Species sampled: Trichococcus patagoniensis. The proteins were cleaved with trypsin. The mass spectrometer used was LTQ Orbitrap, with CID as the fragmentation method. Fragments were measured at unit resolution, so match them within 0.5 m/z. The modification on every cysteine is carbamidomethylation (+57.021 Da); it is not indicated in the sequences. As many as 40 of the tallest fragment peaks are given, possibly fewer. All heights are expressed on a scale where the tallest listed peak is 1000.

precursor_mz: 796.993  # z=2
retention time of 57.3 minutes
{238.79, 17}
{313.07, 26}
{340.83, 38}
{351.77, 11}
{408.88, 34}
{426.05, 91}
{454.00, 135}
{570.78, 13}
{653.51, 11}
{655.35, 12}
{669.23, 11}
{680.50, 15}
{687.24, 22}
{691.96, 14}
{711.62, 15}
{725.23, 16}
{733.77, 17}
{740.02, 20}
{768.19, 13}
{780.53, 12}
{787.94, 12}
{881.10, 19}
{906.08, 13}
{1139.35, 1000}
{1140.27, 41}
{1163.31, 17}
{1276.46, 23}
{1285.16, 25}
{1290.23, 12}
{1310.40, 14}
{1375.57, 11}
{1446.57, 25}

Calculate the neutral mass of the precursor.
Neutral mass: 1591.971 Da; formula: (m/z − 1.00728) × 2.

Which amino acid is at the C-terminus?
K, lysine.

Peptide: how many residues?
It has 15 residues.

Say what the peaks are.
a4 313.07, b4 340.83, a5 426.05, b5 454.00, y6 687.24, y10 1139.35, y10 M+1 1140.27, b12 1276.46, b13 1375.57, b14 1446.57

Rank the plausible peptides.
IGLGIPELLEQIVAK
Certainty: 0.99

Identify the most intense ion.
The peak at m/z 1139.35 comes from y10, that is, the last 10 residues (PELLEQIVAK), charge 1+.